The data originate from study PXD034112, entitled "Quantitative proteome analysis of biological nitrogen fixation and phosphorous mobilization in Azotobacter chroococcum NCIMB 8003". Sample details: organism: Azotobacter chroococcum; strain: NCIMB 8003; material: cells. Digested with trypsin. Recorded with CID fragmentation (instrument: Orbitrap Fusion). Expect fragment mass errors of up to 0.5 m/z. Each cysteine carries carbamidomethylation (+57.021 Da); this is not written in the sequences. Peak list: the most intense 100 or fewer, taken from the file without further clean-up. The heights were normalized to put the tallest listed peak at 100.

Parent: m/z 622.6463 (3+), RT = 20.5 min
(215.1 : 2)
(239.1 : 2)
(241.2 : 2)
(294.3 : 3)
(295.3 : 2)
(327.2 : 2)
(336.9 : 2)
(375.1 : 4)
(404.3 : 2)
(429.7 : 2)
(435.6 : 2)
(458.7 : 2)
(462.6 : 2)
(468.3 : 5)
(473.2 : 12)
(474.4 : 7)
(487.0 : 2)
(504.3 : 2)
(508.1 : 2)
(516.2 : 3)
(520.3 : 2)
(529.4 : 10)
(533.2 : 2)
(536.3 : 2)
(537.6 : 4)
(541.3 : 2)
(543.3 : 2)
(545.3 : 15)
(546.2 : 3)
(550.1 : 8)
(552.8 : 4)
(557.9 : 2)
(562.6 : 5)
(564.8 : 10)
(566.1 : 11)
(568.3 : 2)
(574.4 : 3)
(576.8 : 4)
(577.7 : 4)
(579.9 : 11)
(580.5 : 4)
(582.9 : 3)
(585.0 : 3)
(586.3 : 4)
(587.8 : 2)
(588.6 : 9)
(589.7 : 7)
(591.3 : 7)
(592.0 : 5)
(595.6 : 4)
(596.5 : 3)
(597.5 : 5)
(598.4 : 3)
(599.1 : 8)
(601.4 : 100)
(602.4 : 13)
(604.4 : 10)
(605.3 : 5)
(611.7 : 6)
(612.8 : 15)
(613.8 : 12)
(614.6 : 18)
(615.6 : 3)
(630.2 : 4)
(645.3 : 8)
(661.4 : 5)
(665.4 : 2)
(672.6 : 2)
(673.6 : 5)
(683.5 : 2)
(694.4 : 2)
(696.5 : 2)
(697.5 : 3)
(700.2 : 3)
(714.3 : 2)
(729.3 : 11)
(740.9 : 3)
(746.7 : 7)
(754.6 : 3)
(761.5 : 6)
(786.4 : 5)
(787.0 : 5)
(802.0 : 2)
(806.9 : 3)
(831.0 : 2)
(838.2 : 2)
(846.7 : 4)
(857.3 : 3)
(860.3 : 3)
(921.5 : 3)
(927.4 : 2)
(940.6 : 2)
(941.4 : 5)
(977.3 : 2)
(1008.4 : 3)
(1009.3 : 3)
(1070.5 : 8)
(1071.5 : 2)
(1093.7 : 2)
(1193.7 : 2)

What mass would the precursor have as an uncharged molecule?
1864.917 Da, from (m/z − 1.00728) × 3.

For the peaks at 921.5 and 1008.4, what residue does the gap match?
Difference 86.9, in line with serine (S) (residue mass 87.0).

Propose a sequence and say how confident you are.
- FM(ox)NHVM(ox)ESGKKAVAER, probability 0.99

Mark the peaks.
y5 545.3 | y9++ 473.2 | y13++ 729.3 | b15+++ 564.8 | b10-H2O++ 588.6 | b5 645.3 | y3 375.1 | b7 921.5 | b8 1008.4

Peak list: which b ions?
b5, b7, b8 and b15.

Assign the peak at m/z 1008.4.
m/z 1008.4, ion b8, the first 8 residues (FMNHVMES), charge 1+.

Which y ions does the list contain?
y3, y5, y9 and y13.